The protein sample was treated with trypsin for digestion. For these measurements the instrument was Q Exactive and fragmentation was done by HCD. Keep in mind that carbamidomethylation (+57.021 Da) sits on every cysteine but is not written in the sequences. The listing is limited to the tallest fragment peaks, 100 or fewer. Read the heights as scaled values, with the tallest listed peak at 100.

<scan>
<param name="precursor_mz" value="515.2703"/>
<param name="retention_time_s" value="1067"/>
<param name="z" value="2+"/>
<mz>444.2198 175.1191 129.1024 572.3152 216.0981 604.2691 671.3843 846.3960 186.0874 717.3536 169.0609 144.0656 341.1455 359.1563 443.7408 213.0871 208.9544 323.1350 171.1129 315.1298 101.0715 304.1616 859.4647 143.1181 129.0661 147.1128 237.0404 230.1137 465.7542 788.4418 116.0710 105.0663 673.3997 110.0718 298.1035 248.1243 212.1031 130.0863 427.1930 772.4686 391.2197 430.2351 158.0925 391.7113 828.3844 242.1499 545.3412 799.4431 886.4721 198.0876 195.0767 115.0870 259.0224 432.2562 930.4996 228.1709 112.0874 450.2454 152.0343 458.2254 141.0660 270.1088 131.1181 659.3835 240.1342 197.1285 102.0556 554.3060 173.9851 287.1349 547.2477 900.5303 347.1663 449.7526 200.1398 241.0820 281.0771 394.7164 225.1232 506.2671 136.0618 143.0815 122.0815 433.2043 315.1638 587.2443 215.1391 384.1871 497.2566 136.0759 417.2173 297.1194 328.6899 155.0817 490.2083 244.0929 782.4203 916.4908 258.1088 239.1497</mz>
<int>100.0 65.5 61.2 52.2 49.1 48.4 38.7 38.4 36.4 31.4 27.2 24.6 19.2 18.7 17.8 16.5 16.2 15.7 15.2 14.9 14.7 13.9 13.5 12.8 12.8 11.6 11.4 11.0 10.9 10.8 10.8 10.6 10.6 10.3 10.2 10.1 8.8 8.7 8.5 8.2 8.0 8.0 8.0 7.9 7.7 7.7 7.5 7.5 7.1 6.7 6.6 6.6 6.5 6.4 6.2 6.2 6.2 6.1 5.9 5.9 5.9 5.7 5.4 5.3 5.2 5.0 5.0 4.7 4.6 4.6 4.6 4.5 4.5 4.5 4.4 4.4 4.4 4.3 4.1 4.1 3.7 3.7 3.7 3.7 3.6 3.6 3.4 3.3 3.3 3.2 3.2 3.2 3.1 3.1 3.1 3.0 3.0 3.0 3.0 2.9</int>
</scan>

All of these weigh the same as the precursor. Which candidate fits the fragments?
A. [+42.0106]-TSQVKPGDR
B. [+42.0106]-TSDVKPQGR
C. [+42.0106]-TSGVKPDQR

A, i.e. [+42.0106]-TSQVKPGDR. Matched ions (b and y): 11 for A, 5 for B and 5 for C.

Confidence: high
Annotation: 101.0715 imm(Q) | 112.0874 imm(R-NH3) | 116.0710 a1 | 144.0656 b1 | 158.0925 y1-NH3 | 175.1191 y1 | 213.0871 b2-H2O | 270.1088 int PGD | 315.1638 int SQV | 341.1455 b3-H2O | 347.1663 y3 | 359.1563 b3 | 391.2197 y7-H2O++ | 391.7113 y7-NH3++ | 427.1930 y4-NH3 | 443.7408 y8++ | 444.2198 y4 | 458.2254 b4 | 506.2671 prec-H2O++ | 554.3060 y5-H2O | 572.3152 y5 | 671.3843 y6 | 782.4203 y7-NH3 | 799.4431 y7 | 886.4721 y8